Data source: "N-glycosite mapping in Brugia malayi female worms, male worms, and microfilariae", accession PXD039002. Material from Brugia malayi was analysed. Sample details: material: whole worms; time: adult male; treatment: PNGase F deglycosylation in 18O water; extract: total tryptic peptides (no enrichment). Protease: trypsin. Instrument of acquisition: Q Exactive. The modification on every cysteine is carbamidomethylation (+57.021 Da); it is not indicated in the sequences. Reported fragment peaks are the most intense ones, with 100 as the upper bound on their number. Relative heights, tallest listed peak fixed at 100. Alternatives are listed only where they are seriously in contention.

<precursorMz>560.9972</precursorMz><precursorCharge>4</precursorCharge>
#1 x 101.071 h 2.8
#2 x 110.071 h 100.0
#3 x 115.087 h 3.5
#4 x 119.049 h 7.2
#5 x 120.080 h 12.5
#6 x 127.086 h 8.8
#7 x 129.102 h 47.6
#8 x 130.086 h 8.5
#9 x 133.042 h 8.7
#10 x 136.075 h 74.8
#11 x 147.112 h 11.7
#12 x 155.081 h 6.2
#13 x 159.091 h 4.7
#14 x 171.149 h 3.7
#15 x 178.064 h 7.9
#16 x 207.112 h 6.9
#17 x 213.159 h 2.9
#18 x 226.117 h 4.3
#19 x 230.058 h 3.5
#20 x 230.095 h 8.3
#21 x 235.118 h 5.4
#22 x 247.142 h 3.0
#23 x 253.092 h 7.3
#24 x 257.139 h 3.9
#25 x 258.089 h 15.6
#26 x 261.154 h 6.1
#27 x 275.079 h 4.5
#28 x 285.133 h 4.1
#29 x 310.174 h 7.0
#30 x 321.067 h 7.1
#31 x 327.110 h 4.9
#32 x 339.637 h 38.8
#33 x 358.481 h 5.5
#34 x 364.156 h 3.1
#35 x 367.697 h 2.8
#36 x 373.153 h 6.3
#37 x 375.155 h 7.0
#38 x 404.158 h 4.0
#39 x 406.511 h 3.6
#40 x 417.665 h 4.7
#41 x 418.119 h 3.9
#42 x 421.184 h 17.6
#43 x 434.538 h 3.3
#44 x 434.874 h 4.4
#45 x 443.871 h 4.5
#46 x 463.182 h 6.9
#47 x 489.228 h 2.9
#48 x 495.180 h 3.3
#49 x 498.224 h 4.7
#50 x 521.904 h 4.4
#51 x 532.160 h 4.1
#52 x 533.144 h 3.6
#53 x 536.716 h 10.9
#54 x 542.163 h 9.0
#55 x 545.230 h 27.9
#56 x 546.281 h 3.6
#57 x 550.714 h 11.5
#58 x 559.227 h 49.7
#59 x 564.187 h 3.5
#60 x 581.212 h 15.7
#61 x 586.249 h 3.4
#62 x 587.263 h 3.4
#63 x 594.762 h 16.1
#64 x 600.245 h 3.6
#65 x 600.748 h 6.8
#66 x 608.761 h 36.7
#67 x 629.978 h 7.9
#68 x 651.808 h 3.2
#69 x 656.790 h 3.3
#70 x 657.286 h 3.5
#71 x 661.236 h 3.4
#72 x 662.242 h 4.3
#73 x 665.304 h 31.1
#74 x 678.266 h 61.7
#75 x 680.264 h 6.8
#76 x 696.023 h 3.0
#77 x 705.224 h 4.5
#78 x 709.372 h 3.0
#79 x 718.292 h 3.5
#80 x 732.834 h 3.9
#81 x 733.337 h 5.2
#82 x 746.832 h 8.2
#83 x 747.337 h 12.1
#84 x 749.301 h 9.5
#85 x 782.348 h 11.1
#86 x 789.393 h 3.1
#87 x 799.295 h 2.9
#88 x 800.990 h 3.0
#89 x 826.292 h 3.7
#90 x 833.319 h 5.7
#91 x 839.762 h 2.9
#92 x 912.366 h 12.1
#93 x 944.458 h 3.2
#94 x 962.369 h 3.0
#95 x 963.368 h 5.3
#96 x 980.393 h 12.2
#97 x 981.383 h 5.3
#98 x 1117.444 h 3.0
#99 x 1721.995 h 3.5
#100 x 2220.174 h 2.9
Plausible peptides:
  KYCEHDFHVLYAPCCNK (99%)
Modifications: only the fixed ones
Elemental formula: C98H141N27O28S3
Calculated monoisotopic mass: 2239.9602 Da
Precursor error: -0.2 ppm
Protein: LIM domain-containing protein (Bma-unc-97, A0A0J9XMT5)
Taxon: Brugia malayi
Identified fragments: 110.07 immonium H, 120.08 immonium F, 129.10 y(1)-H2O, 130.09 y(1)-NH3, 133.04 immonium C(cam), 136.08 immonium Y, 147.11 y(1), 213.16 internal VL, 230.10 internal PC-CO, 253.09 internal HD, 257.14 internal FH-CO, 258.09 internal PC, 261.15 y(2), 275.08 internal CN, 285.13 internal FH, 321.07 internal CC, 339.64 y(5)++, 373.15 b(8)+++, 375.16 y(6)++, 404.16 y(3)-NH3, 418.12 internal PCC, 421.18 y(3), 443.87 b(10)+++, 498.22 b(11)+++, 521.90 b(12)+++, 532.16 internal PCCN, 542.16 internal CEHD, 550.71 b(8)-NH3++, 559.23 b(8)++, 564.19 y(4)-NH3, 581.21 y(4), 600.25 b(9)-NH3++, 608.76 b(9)++, 656.79 b(10)-NH3++, 657.29 b(10)-NH3++ isotope, 661.24 y(5)-NH3, 665.30 b(10)++, 678.27 y(5), 718.29 b(5), 746.83 b(11)++, 747.34 b(11)++ isotope, 749.30 y(6), 782.35 b(12)++, 833.32 b(6), 912.37 y(7), 962.37 b(7)-H2O, 963.37 b(7)-NH3, 980.39 b(7), 1117.44 b(8)